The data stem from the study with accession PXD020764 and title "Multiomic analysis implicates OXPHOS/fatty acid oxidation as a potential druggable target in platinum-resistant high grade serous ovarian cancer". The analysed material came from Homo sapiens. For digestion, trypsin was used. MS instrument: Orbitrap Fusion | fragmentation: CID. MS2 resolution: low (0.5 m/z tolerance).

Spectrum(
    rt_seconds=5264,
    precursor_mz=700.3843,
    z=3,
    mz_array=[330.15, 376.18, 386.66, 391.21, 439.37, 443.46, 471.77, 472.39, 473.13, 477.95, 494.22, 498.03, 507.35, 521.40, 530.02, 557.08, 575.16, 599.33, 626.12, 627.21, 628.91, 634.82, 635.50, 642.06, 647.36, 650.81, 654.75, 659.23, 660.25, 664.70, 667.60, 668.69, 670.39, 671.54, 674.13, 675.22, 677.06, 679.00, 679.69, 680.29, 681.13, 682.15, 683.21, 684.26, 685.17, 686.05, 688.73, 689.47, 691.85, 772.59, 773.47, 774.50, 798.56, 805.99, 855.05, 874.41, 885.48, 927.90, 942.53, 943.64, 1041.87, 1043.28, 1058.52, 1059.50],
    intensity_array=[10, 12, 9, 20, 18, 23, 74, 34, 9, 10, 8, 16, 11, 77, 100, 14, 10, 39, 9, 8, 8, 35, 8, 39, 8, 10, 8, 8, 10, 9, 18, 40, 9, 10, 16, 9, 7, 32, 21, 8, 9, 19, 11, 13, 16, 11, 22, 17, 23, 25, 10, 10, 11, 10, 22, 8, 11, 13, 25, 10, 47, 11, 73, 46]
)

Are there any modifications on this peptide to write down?
Modified: yes (a TMT 6/10/11-plex tag on the N-terminus, carbamidomethylation on C1 and acetylation on K3).

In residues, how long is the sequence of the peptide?
17 amino acid residues.

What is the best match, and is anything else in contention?
(tmt)-C(cam)VK(ac)LIGVPADAEALSER (confidence 99%)

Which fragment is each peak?
391.21 -> y3, 1058.52 -> y10, 530.02 -> y10(2+), 664.70 -> y13(2+), 805.99 -> y15(2+), 885.48 -> b5, 443.46 -> b5(2+), 942.53 -> b6, 471.77 -> b6(2+), 521.40 -> b7(2+), 798.56 -> b13(2+), 855.05 -> b14(2+), 943.64 -> b6+i, 1059.50 -> y10+i

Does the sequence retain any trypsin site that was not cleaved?
Zero.

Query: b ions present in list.
b5, b6, b7, b13 and b14.

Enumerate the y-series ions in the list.
y3, y10, y13 and y15.

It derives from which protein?
Protein Spindly (SPDL1, Q96EA4), residues 532 to 548.